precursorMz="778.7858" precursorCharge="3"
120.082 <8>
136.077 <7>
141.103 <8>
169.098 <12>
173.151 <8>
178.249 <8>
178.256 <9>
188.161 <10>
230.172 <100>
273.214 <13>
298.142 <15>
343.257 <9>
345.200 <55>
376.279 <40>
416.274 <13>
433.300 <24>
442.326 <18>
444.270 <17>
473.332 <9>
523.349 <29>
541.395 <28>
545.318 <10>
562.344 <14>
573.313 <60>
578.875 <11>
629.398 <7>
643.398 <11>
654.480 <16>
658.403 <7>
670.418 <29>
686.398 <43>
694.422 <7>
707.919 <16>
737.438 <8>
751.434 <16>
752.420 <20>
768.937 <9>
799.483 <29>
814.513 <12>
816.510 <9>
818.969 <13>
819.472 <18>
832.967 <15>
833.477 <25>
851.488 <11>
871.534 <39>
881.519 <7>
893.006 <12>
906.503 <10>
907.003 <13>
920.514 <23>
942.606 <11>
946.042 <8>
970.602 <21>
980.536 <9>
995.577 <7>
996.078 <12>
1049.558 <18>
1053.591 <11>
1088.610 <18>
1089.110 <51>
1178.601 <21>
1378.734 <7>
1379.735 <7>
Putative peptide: (+229.16)-DVELLK(+229.16)EESYFFK(+229.16)
Reliability: 0.99
PTMs: a TMT 6/10/11-plex tag on the N-terminus, a TMT 6/10/11-plex tag on K6 and a TMT 6/10/11-plex tag on K13 | Mass error: +9.8 ppm | Intensity explained: 57% | Backbone bonds with an ion: 12 of 12 | Source protein: Methionine--tRNA ligase (metG, B8FY31) | Protein positions: 150-162 | Organism: Desulfitobacterium hafniense | Order not shown by the fragments: none
Assignments: 120.08 = Imm-F; 136.08 = Imm-Y; 230.17 = whole tag; 345.20 = b1; 376.28 = y1; 416.27 = a2; 444.27 = b2; 523.35 = y2; 545.32 = a3; 573.31 = b3; 578.88 = b6²⁺; 643.40 = b7²⁺; 658.40 = a4; 670.42 = y3; 686.40 = b4; 707.92 = b8²⁺; 751.43 = b9²⁺; 799.48 = b5; 832.97 = b10²⁺; 833.48 = y4; 881.52 = y10²⁺; 906.50 = b11²⁺; 907.00 = b11²⁺ 13C; 920.51 = y5; 946.04 = y11²⁺; 995.58 = y12²⁺; 996.08 = y12²⁺ 13C; 1049.56 = y6; 1178.60 = y7

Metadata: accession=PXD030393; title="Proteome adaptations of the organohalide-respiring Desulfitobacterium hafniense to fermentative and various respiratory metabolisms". The biological source of the sample is Desulfitobacterium hafniense DCB-2. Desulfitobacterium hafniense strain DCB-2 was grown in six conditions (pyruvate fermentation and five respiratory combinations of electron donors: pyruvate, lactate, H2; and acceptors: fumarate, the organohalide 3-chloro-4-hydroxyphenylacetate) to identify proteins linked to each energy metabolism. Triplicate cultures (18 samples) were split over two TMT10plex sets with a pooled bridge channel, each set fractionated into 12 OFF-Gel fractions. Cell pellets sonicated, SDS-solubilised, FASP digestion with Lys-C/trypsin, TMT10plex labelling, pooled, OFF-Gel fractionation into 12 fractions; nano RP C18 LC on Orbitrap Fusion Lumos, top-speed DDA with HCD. Sample details: strain: DCB-2; material: cells; extract: OFF-Gel peptide fraction; fraction: 02. Protease for the digest: trypsin. Tandem mass spectra were obtained on Orbitrap Fusion Lumos by means of HCD fragmentation.